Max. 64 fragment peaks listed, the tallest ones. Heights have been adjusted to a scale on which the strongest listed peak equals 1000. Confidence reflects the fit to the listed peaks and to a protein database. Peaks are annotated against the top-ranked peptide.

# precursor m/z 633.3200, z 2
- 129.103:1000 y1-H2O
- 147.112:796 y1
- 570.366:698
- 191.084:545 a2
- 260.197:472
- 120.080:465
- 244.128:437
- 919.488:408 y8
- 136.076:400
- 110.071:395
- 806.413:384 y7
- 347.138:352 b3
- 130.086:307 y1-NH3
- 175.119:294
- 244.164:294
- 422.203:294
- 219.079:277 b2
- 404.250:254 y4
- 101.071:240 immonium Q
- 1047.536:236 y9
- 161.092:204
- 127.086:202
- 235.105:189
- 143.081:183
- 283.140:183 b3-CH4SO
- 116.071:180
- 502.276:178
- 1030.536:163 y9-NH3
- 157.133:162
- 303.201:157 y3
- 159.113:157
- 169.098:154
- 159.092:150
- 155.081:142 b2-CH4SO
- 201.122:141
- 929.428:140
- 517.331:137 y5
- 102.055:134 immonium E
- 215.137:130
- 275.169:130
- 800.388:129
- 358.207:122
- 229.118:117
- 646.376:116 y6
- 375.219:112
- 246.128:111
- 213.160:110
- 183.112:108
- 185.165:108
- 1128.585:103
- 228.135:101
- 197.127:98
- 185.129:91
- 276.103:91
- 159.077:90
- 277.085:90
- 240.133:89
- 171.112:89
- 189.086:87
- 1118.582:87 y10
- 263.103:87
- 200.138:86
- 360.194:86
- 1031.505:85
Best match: M(+15.99)AQLC(+57.02)ELTGVK
Match probability: 99%
Also possible: n/a
Monoisotopic mass: 1264.6155 Da; Precursor mass error: +7.8 ppm; Bond coverage: 9 of 10; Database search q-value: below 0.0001; Neutral mass: 1264.625 Da

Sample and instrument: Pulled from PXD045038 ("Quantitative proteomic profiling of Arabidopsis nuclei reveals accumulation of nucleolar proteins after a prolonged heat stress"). The biological source of the sample is Arabidopsis thaliana. Experimental condition: strain: Col-0; material: seedling nuclei; time: 15-day-old seedlings; medium: MS medium with 1% sucrose; extract: nuclear protein extract. Digestion was done with trypsin. Which instrument? Q Exactive Plus.